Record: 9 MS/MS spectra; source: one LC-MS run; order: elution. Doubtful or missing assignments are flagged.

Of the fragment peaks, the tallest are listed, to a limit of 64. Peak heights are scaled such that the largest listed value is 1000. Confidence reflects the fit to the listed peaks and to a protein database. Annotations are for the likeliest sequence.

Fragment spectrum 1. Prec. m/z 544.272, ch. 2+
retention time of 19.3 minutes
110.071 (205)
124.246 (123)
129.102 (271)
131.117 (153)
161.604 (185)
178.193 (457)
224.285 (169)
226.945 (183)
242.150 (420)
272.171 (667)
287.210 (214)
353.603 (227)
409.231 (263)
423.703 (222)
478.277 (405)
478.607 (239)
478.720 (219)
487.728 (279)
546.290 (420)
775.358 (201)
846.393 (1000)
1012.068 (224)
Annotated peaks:
* 110.071 = imm(H)
* 242.150 = b2
* 272.171 = y2
* 409.231 = y3
* 423.703 = y7^2
* 478.720 = y8-18^2
* 487.728 = y8^2
* 546.290 = y4
* 775.358 = y6
* 846.393 = y7
Proposed peptide: IQANDHHPR, probability 0.99
Share of listed intensity explained: 58%
Protein match: Cationic amino acid transporter 2 (SLC7A2, P52569)
Observed mass: 1086.529 Da
Specificity: one end was not made by the enzyme

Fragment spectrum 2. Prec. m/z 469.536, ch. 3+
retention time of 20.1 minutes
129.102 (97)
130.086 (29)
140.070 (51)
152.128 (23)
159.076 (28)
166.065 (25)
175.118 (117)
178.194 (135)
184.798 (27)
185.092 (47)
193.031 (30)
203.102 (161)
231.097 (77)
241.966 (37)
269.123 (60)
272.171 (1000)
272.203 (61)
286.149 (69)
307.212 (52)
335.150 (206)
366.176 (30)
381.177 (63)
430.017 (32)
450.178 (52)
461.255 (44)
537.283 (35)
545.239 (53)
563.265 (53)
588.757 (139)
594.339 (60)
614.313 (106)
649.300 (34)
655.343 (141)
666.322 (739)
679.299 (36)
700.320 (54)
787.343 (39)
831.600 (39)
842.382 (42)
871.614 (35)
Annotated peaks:
* 175.118 = y1
* 203.102 = a2
* 231.097 = b2
* 335.150 = y2
* 366.176 = internal HID
* 450.178 = y3
* 545.239 = y10^2
* 563.265 = y4
* 588.757 = y11^2
* 700.320 = y5
* 787.343 = y6
Proposed peptide: TESSGSASHIDC[Carbamidomethyl]R, probability 0.99
Share of listed intensity explained: 24%
Protein match: Complement component C9 (C9, P02748)
Observed mass: 1405.586 Da
Specificity: one end was not made by the enzyme

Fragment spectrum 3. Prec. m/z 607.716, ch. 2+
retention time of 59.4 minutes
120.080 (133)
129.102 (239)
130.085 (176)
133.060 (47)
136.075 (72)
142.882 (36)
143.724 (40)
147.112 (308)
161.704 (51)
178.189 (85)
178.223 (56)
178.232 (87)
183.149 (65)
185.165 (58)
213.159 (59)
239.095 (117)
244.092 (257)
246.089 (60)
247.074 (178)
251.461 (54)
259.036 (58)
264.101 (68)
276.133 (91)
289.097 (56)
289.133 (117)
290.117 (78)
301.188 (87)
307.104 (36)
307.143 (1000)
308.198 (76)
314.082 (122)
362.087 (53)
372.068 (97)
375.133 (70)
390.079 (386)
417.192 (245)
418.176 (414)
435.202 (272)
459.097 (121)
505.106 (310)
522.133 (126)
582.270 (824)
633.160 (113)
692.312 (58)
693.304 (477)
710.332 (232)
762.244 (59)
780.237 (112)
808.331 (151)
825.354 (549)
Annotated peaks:
* 120.080 = imm(F)
* 129.102 = y1-18
* 130.085 = y1-17
* 147.112 = y1
* 244.092 = internal DQ
* 247.074 = internal DM
* 259.036 = b2
* 276.133 = internal QF
* 289.097 = internal QC[Carbamidomethyl]
* 289.133 = y2-18
* 290.117 = y2-17
* 307.143 = y2
* 362.087 = a3
* 372.068 = b3-18
* 375.133 = internal MDQ
* 390.079 = b3
* 417.192 = y3-18
* 418.176 = y3-17
* 435.202 = y3
* 505.106 = b4
* 582.270 = y4
* 633.160 = b5
* 693.304 = y5-17
* 710.332 = y5
* 780.237 = b6
* 808.331 = y6-17
* 825.354 = y6
Proposed peptide: C[Pyro-carbamidomethyl]DMDQFQC[Carbamidomethyl]K, probability 0.75
Observed mass: 1213.417 Da

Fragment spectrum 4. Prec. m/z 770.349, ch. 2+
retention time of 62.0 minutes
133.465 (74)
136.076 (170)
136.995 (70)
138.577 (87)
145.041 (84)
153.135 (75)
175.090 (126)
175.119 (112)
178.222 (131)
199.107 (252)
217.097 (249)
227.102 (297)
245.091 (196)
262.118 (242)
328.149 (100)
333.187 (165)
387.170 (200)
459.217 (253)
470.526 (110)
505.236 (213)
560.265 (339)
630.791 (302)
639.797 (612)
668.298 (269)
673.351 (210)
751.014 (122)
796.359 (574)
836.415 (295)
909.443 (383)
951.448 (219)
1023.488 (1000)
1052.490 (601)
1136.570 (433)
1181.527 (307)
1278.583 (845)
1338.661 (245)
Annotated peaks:
* 136.076 = imm(Y)
* 199.107 = internal PE-28
* 227.102 = internal PE
* 245.091 = b2-17
* 262.118 = b2
* 328.149 = internal PET
* 459.217 = y5
* 560.265 = y6
* 630.791 = y12-18^2
* 639.797 = y12^2
* 673.351 = y7
* 836.415 = y8
* 951.448 = y9
* 1052.490 = y10
* 1181.527 = y11
* 1278.583 = y12
Proposed peptide: FNPETDYLTGTD[Dehydrated]GK, probability 0.60 / FNPETDYLTGT[Dehydrated]DGK, probability 0.25
Positional isomers that this scan does not fully resolve.
Protein match: Aconitate hydratase, mitochondrial (ACO2, Q99798)
Observed mass: 1538.683 Da

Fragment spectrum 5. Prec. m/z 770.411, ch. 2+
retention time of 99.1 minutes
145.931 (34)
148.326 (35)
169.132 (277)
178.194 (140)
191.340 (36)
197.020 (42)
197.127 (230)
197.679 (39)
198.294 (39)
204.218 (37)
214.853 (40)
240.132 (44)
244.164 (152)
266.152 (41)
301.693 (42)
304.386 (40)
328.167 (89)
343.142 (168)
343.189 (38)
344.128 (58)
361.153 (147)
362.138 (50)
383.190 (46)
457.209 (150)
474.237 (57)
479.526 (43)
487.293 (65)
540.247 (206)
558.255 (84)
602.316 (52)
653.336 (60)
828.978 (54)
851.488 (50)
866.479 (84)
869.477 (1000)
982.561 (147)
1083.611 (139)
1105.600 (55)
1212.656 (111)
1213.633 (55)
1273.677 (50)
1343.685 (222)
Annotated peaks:
* 169.132 = a2
* 197.127 = b2
* 328.167 = b3
* 362.138 = internal MET
* 383.190 = internal PLGD
* 457.209 = b4
* 487.293 = y4
* 540.247 = b5-18
* 558.255 = b5
* 602.316 = y5
* 653.336 = b6-18
* 869.477 = y8
* 982.561 = y9
* 1083.611 = y10
* 1212.656 = y11
* 1343.685 = y12
Proposed peptide: PVMETIPLGDLQAR, probability 0.99
Share of listed intensity explained: 64%
Protein match: Taperin (TPRN, Q4KMQ1)
Observed mass: 1538.807 Da

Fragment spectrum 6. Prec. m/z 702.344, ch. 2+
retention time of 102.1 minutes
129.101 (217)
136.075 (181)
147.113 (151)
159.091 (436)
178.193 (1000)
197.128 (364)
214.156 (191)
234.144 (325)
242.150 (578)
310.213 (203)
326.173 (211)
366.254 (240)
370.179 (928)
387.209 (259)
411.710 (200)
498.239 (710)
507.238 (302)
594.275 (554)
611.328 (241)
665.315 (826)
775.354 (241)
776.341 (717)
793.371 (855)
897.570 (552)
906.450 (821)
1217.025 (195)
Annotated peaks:
* 129.101 = y1-18
* 147.113 = y1
* 214.156 = internal LQ-28
* 234.144 = y2
* 242.150 = internal LQ
* 370.179 = b3
* 498.239 = b4
* 507.238 = y5
* 594.275 = y6
* 611.328 = b5
* 665.315 = y7
* 775.354 = y8-18
* 776.341 = y8-17
* 793.371 = y8
* 906.450 = y9
Proposed peptide: C[Pyro-carbamidomethyl]LLQIQASSGESK, probability 0.70
Observed mass: 1402.673 Da

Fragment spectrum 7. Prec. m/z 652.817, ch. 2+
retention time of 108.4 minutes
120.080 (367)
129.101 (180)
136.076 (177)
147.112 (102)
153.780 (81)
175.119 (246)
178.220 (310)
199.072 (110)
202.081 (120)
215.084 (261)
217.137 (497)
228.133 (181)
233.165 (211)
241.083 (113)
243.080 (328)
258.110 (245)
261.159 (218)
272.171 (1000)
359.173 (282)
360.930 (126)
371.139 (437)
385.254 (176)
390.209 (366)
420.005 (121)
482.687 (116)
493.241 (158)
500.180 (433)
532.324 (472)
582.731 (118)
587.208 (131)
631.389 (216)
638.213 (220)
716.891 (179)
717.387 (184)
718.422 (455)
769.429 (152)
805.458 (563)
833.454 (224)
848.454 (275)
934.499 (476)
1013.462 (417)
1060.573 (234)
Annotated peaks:
* 120.080 = imm(F)
* 175.119 = y1
* 215.084 = a2
* 228.133 = internal VQ
* 233.165 = internal FI-28
* 243.080 = b2
* 258.110 = internal QE
* 261.159 = internal FI
* 272.171 = y2
* 371.139 = b3
* 385.254 = y3
* 500.180 = b4
* 532.324 = y4
* 587.208 = b5
* 631.389 = y5
* 718.422 = y6
* 805.458 = y7
* 934.499 = y8
Proposed peptide: C[Pyro-carbamidomethyl]VQESSVFIPR, probability 0.75
Observed mass: 1303.619 Da

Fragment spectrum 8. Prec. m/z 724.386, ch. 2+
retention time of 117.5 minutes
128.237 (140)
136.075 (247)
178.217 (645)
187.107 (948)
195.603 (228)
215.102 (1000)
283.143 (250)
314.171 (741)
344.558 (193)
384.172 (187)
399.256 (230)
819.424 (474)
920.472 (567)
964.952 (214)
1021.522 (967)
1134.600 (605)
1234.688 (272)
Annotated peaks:
* 187.107 = a2
* 215.102 = b2
* 314.171 = b3
* 819.424 = y7
* 920.472 = y8
* 1021.522 = y9
* 1134.600 = y10
Proposed peptide: DVVLTTTFVD[Dehydrated]DIK, probability 0.15 / DVVLTTTFVDD[Dehydrated]IK, probability 0.15 / DVVLTTT[Dehydrated]FVDDIK, probability 0.05
Positional isomers that this scan does not fully resolve.
Observed mass: 1446.757 Da

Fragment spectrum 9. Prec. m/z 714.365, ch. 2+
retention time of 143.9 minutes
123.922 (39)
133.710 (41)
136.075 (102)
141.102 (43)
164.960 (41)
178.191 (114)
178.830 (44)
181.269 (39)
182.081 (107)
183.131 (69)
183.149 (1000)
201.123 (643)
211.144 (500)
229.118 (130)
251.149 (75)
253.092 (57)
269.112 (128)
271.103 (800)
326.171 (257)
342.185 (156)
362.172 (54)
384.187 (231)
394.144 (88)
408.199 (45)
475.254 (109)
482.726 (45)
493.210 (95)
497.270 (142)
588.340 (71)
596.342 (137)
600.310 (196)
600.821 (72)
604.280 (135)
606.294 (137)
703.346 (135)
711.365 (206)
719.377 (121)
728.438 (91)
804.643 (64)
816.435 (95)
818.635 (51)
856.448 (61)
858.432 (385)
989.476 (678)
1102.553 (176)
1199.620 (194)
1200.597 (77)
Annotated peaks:
* 183.149 = internal LP-28
* 201.123 = a2
* 211.144 = internal LP
* 229.118 = b2
* 251.149 = internal IH
* 253.092 = y2-18
* 271.103 = y2
* 326.171 = b3
* 342.185 = internal PIM
* 362.172 = internal FDV
* 384.187 = y3
* 394.144 = internal MFD
* 475.254 = internal FDVL
* 493.210 = internal MFDV
* 497.270 = y4
* 596.342 = y5
* 600.310 = y10^2
* 604.280 = internal PIMFD
* 703.346 = internal PIMFDV
* 711.365 = y6
* 858.432 = y7
* 989.476 = y8
* 1102.553 = y9
* 1199.620 = y10
Proposed peptide: DLPIMFDVLIHD, probability 0.99
Share of listed intensity explained: 79%
Protein match: Transmembrane glycoprotein NMB (GPNMB, Q14956)
Observed mass: 1426.715 Da
Specificity: one end was not made by the enzyme

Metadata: Species sampled: Homo sapiens. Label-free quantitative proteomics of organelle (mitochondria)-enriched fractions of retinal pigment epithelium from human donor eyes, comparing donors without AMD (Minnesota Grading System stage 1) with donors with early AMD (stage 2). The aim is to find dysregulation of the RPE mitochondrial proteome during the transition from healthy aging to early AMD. Experimental condition: material: retinal pigment epithelium, organelle-enriched fraction; clinical group: early AMD (Minnesota Grading System stage 2). Proteins were subjected to digestion with trypsin. The peptides were measured on Orbitrap Fusion Lumos.